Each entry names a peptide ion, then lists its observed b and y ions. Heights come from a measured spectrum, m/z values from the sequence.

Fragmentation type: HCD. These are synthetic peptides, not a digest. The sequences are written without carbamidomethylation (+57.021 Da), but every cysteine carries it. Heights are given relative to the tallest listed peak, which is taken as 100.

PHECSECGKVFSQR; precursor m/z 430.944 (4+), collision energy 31
175.119  20% "y1"
182.584  1% "b3++"
195.608  2% "y3++"
235.119  78% "b2"
262.600  13% "b4++"
269.143  2% "y4++"
303.178  13% "y2"
306.116  3% "b5++"
327.836  3% "y8+++"
364.162  23% "b3"
370.637  3% "b6++"
382.724  8% "y6++"
390.210  61% "y3"
411.235  23% "y7++"
491.250  94% "y8++"
524.192  19% "b4"
537.278  100% "y4"
541.905  3% "y13+++"
543.211  3% "b9++"
555.772  9% "y9++"
592.745  4% "b10++"
599.288  11% "y10++"
611.224  17% "b5"
636.346  72% "y5"
666.279  2% "b11++"
740.267  7% "b6"
764.441  7% "y6"
821.463  11% "y7"
900.297  2% "b7"
957.319  3% "b8"
981.493  1% "y8"

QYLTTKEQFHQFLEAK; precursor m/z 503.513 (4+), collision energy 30
147.113  40% "y1"
218.150  89% "y2"
292.129  3% "b2"
347.193  14% "y3"
405.213  2% "b3"
426.216  5% "y10+++"
436.735  16% "y7++"
460.277  15% "y4"
468.914  9% "y11+++"
502.596  41% "y12+++"
510.269  10% "y8++"
536.279  100% "y13+++"
573.974  38% "y14+++"
574.298  52% "y9++"
607.345  35% "y5"
622.312  8% "b15+++"
628.328  8% "y15+++"
638.820  40% "y10++"
702.867  42% "y11++"
735.404  24% "y6"
753.391  38% "y12++"
803.915  27% "y13++"
872.462  15% "y7"
1019.531  9% "y8"

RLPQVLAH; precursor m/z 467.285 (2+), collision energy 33
156.077  100% "y1"
227.114  23% "y2"
248.156  3% "b4++"
270.192  3% "b2"
297.690  3% "b5++"
340.198  5% "y3"
439.266  1% "y4"
495.304  13% "b4"
594.372  23% "b5"
664.378  3% "y6"
707.456  23% "b6"
777.462  1% "y7"
778.493  38% "b7"

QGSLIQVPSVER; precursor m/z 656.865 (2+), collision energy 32
175.119  13% "y1"
186.087  11% "b2"
273.119  16% "b3"
304.162  2% "y2"
386.203  12% "b4"
464.267  2% "y8++"
490.262  3% "y4"
499.287  3% "b5"
587.315  100% "y5"
627.346  2% "b6"
686.383  40% "y6"
814.442  90% "y7"
927.526  43% "y8"
1040.610  15% "y9"
1127.642  11% "y10"
1184.663  7% "y11"

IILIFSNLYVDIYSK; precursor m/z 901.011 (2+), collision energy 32
147.113  3% "y1"
227.175  100% "b2"
234.145  10% "y2"
340.259  69% "b3"
397.208  18% "y3"
453.344  6% "b4"
510.292  13% "y4"
600.412  2% "b5"
625.319  23% "y5"
724.388  19% "y6"
801.487  2% "b7"
887.451  25% "y7"
914.571  3% "b8"
1000.535  11% "y8"
1114.578  11% "y9"
1201.610  32% "y10"
1348.678  41% "y11"
1461.762  12% "y12"
1574.846  7% "y13"

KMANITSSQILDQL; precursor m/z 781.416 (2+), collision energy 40
132.102  30% "y1"
260.160  28% "y2"
331.180  21% "b3"
375.187  14% "y3"
417.213  6% "b8++"
445.223  23% "b4"
481.242  8% "b9++"
488.271  3% "y4"
537.784  4% "b10++"
558.307  76% "b5"
594.326  3% "b11++"
659.354  35% "b6"
746.387  30% "b7"
833.419  23% "b8"
961.477  100% "b9"
1074.561  35% "b10"
1187.645  4% "b11"
1302.690  3% "y12"

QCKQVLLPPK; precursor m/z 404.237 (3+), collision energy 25
147.113  7% "y1"
171.113  5% "y3++"
227.655  2% "y4++"
244.166  18% "y2"
273.129  1% "b4++"
289.096  2% "b2"
322.663  4% "b5++"
341.218  100% "y3"
379.205  6% "b6++"
417.191  3% "b3"
435.747  3% "b7++"
454.302  31% "y4"
461.808  1% "y8++"
541.823  3% "y9++"
545.250  3% "b4"
567.386  11% "y5"
644.318  6% "b5"
666.455  3% "y6"
757.403  3% "b6"

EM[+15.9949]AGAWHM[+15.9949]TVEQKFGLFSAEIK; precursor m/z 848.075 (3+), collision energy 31
147.113  40% "y1"
260.197  43% "y2"
277.085  28% "b2"
348.122  4% "b3"
389.239  7% "y3"
460.277  8% "y4"
547.309  22% "y5"
570.327  8% "y10++"
694.377  27% "y6"
807.461  16% "y7"
864.483  74% "y8"
872.453  7% "y15++"
940.982  19% "y16++"
1011.551  100% "y9"
1034.022  6% "y17++"
1069.541  6% "y18++"
1098.051  13% "y19++"
1133.570  25% "y20++"
1139.646  19% "y10"
1275.513  14% "b11"
1396.747  13% "y12"

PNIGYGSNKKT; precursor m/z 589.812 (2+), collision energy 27
120.066  9% "y1"
212.103  100% "b2"
248.160  23% "y2"
325.187  42% "b3"
382.208  11% "b4"
530.283  95% "b10++"
541.285  22% "y10++"
545.272  10% "b5"
634.352  23% "y6"
797.415  20% "y7"
803.368  7% "b8"
854.437  87% "y8"
931.463  30% "b9"
967.521  53% "y9"
1081.564  24% "y10"